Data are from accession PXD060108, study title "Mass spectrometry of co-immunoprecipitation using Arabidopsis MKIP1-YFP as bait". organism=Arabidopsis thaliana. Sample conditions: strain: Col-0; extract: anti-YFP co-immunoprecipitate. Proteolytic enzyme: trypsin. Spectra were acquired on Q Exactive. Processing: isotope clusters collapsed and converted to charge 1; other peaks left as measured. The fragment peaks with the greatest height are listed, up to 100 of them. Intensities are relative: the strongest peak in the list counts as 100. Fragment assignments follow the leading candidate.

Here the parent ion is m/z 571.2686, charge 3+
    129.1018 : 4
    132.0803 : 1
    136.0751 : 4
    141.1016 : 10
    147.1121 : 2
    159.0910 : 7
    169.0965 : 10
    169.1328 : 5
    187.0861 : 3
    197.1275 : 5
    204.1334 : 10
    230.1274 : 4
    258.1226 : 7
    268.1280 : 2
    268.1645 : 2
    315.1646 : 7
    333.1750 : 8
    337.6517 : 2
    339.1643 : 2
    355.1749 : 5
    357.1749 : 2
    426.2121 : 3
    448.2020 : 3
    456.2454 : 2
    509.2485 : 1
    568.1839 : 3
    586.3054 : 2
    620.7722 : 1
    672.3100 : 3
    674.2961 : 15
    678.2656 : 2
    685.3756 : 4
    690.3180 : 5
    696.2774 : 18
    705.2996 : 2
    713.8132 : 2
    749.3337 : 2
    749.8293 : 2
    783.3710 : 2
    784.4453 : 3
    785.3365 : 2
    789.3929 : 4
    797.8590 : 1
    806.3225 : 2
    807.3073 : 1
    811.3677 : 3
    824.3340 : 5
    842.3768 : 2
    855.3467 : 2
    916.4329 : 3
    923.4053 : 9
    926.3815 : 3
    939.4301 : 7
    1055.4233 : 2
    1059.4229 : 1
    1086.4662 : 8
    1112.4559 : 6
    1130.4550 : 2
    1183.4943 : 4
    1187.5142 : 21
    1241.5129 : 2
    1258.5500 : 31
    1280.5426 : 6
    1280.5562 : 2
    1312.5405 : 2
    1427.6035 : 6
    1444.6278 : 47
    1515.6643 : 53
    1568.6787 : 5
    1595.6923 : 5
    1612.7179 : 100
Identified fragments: 129.1018 -> y1-H2O; 136.0751 -> imm. Y; 141.1016 -> int PA-CO; 147.1121 -> y1; 159.0910 -> imm. W; 169.0965 -> int PA; 169.1328 -> a2; 197.1275 -> b2; 204.1334 -> y2; 230.1274 -> int AW-CO; 258.1226 -> int AW; 268.1645 -> b3; 315.1646 -> y3-H2O; 333.1750 -> y3; 355.1749 -> int PAW; 426.2121 -> int PAWA; 448.2020 -> y4; 620.7722 -> y11-H2O++; 678.2656 -> y6-H2O; 690.3180 -> int PAWATY; 696.2774 -> y6; 713.8132 -> y12-H2O++; 749.3337 -> y13-H2O++; 749.8293 -> y13-NH3++; 789.3929 -> b7; 797.8590 -> y14-H2O++; 806.3225 -> y7-H2O; 807.3073 -> y7-NH3; 824.3340 -> y7; 923.4053 -> y8; 1086.4662 -> y9; 1187.5142 -> y10; 1241.5129 -> y11-NH3; 1258.5500 -> y11; 1427.6035 -> y12-NH3; 1444.6278 -> y12; 1515.6643 -> y13; 1595.6923 -> y14-NH3; 1612.7179 -> y14
Plausible peptides:
#1 VPAWATYVQPEDEGK and a sodium ion in place of a proton (+21.982 Da), position not fixed by the fragments	probable